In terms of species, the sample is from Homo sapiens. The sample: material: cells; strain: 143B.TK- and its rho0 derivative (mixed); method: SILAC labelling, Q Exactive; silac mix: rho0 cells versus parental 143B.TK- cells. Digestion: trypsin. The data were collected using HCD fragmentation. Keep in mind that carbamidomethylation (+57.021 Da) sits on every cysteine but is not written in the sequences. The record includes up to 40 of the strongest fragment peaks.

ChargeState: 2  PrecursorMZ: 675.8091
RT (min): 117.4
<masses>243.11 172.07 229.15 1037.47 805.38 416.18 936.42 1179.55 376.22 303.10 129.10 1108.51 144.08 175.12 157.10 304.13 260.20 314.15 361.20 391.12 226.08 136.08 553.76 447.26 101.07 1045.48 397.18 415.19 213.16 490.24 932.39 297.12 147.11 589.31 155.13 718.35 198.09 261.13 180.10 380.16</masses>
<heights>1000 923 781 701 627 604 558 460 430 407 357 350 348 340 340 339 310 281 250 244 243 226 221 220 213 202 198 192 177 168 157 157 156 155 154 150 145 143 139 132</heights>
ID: (carb)-QAATMSEVEWR
Assignment confidence: almost certain, 99%
Modified residues: carbamylation on the N-terminus
Formula: C56H87N17O20S
Calculated mass: 1349.6034 Da
Intensity explained: 58%
Cleavages seen: 10 of 10
Protein: Signal recognition particle subunit SRP68 (SRP68, Q9UHB9)
Neutral mass: 1349.604 Da
Stretches of unproven order: none
Assigned peaks:
* 101.07 = Imm-Q
* 144.08 = a1
* 172.07 = b1
* 175.12 = y1
* 226.08 = b2-17
* 243.11 = b2
* 297.12 = b3-17
* 304.13 = int(ATM)
* 314.15 = b3
* 361.20 = y2
* 397.18 = b4-18
* 415.19 = b4
* 490.24 = y3
* 589.31 = y4
* 718.35 = y5
* 805.38 = y6
* 936.42 = y7
* 1037.47 = y8
* 1108.51 = y9
* 1179.55 = y10